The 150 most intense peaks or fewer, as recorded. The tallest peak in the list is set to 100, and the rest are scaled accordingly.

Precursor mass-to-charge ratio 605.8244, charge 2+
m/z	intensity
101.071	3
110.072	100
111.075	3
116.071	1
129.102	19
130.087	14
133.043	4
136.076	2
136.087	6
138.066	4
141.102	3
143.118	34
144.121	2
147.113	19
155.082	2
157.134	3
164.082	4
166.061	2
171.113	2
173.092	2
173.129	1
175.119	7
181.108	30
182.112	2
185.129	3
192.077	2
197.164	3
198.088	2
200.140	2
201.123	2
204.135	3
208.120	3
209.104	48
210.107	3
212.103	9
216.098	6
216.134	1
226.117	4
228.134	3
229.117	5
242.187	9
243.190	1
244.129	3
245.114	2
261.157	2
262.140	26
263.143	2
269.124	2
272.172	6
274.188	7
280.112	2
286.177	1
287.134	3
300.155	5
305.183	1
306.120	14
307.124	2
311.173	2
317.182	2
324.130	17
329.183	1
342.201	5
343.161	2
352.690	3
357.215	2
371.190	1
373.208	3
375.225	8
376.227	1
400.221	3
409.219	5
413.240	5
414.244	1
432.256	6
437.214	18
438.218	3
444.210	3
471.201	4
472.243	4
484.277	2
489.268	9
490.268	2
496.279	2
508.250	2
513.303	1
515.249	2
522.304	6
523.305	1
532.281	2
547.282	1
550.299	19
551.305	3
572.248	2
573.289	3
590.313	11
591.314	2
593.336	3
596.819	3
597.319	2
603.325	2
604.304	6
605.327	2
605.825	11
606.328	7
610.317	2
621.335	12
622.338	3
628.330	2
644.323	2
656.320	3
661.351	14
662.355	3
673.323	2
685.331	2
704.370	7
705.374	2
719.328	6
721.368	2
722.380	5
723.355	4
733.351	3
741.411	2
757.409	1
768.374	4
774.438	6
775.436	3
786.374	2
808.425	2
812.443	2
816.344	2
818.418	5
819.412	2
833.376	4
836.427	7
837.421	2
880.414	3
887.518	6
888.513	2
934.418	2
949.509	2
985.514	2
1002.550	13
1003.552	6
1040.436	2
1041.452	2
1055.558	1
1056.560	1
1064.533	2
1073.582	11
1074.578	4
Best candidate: HADLLATNLDK
Probability correct: 0.99
Precursor error: -0.9 ppm | Bonds covered: 10 of 10 | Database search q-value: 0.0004 | Protein: Nitrite reductase large subunit (A1356_00385, A0AA91I5J4)
Assignments:
147.113  y1
262.140  y2
375.225  y3
489.268  y4
590.313  y5
661.351  y6
774.438  y7
887.518  y8
1002.550  y9
1073.582  y10
209.104  b2
324.130  b3
437.214  b4
550.299  b5
621.335  b6
311.173  b6 2+
722.380  b7
836.427  b8
949.509  b9
1064.533  b10
129.102  y1-H2O
130.087  y1-NH3
244.129  y2-H2O
245.114  y2-NH3
357.215  y3-H2O
472.243  y4-NH3
573.289  y5-NH3
644.323  y6-NH3
757.409  y7-NH3
985.514  y9-NH3
1056.560  y10-NH3
306.120  b3-H2O
532.281  b5-H2O
603.325  b6-H2O
704.370  b7-H2O
352.690  b7-H2O 2+
818.418  b8-H2O
181.108  a2
409.219  a4
522.304  a5
593.336  a6
596.819  precursor-H2O 2+
605.825  precursor 2+
155.082  int(AT-H2O)
157.134  int(LA-CO)
173.092  int(AT)
185.129  int(LA)
198.088  int(TN-H2O)
200.140  int(NL-CO)
201.123  int(DL-CO)
216.098  int(TN)
228.134  int(NL)
229.117  int(DL)
269.124  int(ATN-H2O)
286.177  int(LAT)
287.134  int(ATN)
300.155  int(ADL)
329.183  int(TNL)
342.201  int(DLL)
343.161  int(NLD)
400.221  int(LATN)
413.240  int(ADLL)
444.210  int(TNLD)
110.072  immonium H
111.075  immonium H isotope
182.112  a2 isotope
210.107  b2 isotope
263.143  y2 isotope
307.124  b3-H2O isotope
376.227  y3 isotope
414.244  int(ADLL) isotope
438.218  b4 isotope
490.268  y4 isotope
523.305  a5 isotope
551.305  b5 isotope
591.314  y5 isotope
597.319  precursor-H2O 2+ isotope
606.328  precursor 2+ isotope
622.338  b6 isotope
662.355  y6 isotope
705.374  b7-H2O isotope
775.436  y7 isotope
888.513  y8 isotope
1003.552  y9 isotope
1074.578  y10 isotope

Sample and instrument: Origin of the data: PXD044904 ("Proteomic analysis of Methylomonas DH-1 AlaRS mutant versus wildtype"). organism=Methylomonas sp. The study asks why a single-point mutation (L219M) in alanyl-tRNA synthetase raises lactate tolerance in the methanotroph Methylomonas sp. DH-1. Whole-cell proteomes of strains carrying wild-type AlaRS or AlaRS L219M were compared under normal growth and lactate stress. Cleaved with trypsin. Recorded with HCD fragmentation (instrument: Q Exactive Plus).